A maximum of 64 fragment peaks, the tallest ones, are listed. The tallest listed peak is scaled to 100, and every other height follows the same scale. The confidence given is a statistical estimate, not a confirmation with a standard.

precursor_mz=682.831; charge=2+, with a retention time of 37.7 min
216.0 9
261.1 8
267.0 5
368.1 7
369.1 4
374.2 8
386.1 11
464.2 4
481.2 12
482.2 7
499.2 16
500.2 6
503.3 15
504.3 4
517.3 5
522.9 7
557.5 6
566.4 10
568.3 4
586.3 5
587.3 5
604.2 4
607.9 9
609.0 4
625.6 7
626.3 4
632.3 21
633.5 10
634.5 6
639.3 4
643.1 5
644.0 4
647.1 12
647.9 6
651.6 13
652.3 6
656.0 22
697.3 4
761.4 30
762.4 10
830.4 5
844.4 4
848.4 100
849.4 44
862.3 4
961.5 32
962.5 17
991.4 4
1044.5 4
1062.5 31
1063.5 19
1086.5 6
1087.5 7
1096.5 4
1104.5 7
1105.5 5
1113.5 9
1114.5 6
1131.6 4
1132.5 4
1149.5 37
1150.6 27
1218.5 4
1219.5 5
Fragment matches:
  261.1 y(2) +NK
  374.2 y(3) +I
  503.3 y(4) +E
  632.3 y(5) +E
  761.4 y(6) +E
  848.4 y(7) +S
  961.5 y(8) +L
  481.2 y(8)^2
  1062.5 y(9) +T
  1149.5 y(10) +S
  216.0 b(2) +NT
  517.3 b(5) +STL
  604.2 b(6) +S
  862.3 b(8) +EE
  991.4 b(9) +E
  1104.5 b(10) +I
  1218.5 b(11) +N
  830.4 y(7)-H2O
  1044.5 y(9)-H2O
  1131.6 y(10)-H2O
  566.4 y(10)-H2O^2
  386.1 b(4)-H2O
  499.2 b(5)-H2O
  586.3 b(6)-H2O
  844.4 b(8)-H2O
  1086.5 b(10)-H2O
  1087.5 b(10)-NH3
  504.3 y(4) iso1
  633.5 y(5) iso1
  762.4 y(6) iso1
  849.4 y(7) iso1
  962.5 y(8) iso1
  1063.5 y(9) iso1
  1105.5 b(10) iso1
  1150.6 y(10) iso1
Likeliest peptide: NTSTLSEEEINK [99%]
Mods: none | Explained intensity: 74% | Precursor neutral mass: 1363.647 Da | Order not shown by the fragments: N1-T2

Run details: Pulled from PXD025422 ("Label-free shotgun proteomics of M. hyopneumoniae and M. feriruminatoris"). Species listed for the study: Mesomycoplasma hyopneumoniae 232 and Mycoplasma feriruminatoris. The sample: strain: 232; material: cells; medium: Hayflick medium without glucose with 0.5% sodium pyruvate; time: 48 h growth. Protease for the digest: trypsin. Instrument: LTQ Orbitrap Velos; fragmentation: CID. Fragment tolerance: 0.5 m/z.